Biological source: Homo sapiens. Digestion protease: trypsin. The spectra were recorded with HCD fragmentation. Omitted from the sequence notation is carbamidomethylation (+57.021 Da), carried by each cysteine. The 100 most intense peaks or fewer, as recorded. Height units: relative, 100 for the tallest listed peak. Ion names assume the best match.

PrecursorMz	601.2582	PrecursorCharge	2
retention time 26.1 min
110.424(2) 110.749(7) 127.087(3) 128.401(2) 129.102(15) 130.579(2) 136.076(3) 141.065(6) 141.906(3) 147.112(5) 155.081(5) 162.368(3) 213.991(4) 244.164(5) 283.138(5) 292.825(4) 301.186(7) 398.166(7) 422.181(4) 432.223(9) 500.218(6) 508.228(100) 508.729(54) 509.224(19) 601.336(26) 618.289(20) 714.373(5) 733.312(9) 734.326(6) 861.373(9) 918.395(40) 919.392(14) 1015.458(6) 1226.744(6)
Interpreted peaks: 127.09 [int PG-CO], 129.10 [y1-H2O], 147.11 [y1], 155.08 [int PG], 244.16 [y2], 283.14 [int PGQ], 301.19 [y3], 398.17 [int PGQD], 422.18 [y8-H2O++], 432.22 [y4], 508.23 [y10++], 508.73 [y10++ isotope], 618.29 [y6], 733.31 [y7], 861.37 [y8], 918.40 [y9], 919.39 [y9 isotope]
Suggested sequence: GEPGQDGEMGPK
How sure: 99%
Lower-ranked matches: none in contention
Mods: none
Formula: C48H76N14O20S
Explained intensity: 74%
Source protein: Collagen alpha-1(XXIII) chain (COL23A1, Q86Y22)
Protein positions: 217-228
Taxon: Homo sapiens
Order not shown by the fragments: G1-E2, G7-E8